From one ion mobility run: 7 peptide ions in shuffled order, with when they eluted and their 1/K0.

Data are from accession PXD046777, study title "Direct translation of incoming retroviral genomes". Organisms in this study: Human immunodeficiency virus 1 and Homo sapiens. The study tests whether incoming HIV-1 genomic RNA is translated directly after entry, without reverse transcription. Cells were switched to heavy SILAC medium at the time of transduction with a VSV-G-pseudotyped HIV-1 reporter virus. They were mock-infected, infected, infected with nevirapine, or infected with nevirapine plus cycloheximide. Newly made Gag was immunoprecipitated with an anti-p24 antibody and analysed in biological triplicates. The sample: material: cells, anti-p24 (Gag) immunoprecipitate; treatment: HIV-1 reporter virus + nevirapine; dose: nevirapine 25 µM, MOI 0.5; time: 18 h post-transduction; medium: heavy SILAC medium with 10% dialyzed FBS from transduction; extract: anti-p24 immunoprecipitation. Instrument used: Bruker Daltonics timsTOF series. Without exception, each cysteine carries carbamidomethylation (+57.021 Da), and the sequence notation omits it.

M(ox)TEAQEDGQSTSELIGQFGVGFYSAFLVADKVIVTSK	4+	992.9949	41.8	1.215
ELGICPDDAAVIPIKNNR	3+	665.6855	24.1	0.977
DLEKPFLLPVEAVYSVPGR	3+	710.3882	35.7	0.904
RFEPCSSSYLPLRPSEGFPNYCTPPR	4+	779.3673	25.0	0.961
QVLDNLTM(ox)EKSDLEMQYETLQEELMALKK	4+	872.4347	37.3	1.065
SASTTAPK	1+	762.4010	6.2	0.966
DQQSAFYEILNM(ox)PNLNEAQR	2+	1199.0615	37.4	1.263